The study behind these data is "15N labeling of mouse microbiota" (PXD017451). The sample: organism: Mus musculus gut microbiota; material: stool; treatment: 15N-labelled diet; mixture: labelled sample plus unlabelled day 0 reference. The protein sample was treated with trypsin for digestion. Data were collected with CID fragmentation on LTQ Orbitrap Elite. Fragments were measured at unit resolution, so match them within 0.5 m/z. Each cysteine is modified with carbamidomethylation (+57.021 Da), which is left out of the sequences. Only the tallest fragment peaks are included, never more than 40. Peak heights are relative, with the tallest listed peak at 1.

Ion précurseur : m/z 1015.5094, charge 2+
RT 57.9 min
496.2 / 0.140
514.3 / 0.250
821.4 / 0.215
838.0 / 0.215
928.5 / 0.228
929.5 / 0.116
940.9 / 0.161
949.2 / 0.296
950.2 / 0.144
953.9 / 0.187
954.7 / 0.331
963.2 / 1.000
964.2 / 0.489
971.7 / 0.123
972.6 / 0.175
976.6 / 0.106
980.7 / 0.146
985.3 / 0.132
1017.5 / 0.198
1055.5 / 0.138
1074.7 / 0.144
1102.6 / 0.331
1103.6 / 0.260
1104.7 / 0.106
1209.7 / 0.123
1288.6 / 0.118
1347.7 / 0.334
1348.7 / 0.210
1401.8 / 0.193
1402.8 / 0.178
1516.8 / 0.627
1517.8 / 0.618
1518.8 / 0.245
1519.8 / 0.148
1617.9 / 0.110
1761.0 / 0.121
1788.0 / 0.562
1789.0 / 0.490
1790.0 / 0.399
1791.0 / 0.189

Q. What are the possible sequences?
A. FSTGGTNRPAIWIDTGIHS, probability 99%

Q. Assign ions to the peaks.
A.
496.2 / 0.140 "y5-H2O"
514.3 / 0.250 "y5"
821.4 / 0.215 "b8"
838.0 / 0.215 "b16^2+"
928.5 / 0.228 "y8"
929.5 / 0.116 "y8 13C"
940.9 / 0.161 "none"
949.2 / 0.296 "none"
950.2 / 0.144 "none"
953.9 / 0.187 "none"
954.7 / 0.331 "none"
963.2 / 1.000 "b18^2+"
964.2 / 0.489 "none"
971.7 / 0.123 "none"
972.6 / 0.175 "none"
976.6 / 0.106 "none"
980.7 / 0.146 "none"
985.3 / 0.132 "none"
1017.5 / 0.198 "none"
1055.5 / 0.138 "none"
1074.7 / 0.144 "none"
1102.6 / 0.331 "b11"
1103.6 / 0.260 "b11 13C"
1104.7 / 0.106 "none"
1209.7 / 0.123 "y11"
1288.6 / 0.118 "b12"
1347.7 / 0.334 "none"
1348.7 / 0.210 "none"
1401.8 / 0.193 "b13"
1402.8 / 0.178 "b13 13C"
1516.8 / 0.627 "b14"
1517.8 / 0.618 "b14 13C"
1518.8 / 0.245 "none"
1519.8 / 0.148 "none"
1617.9 / 0.110 "b15"
1761.0 / 0.121 "none"
1788.0 / 0.562 "b17"
1789.0 / 0.490 "b17 13C"
1790.0 / 0.399 "none"
1791.0 / 0.189 "none"

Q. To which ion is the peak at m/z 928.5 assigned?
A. Peak m/z 928.5 -> y8: the last 8 residues (WIDTGIHS), charge 1+.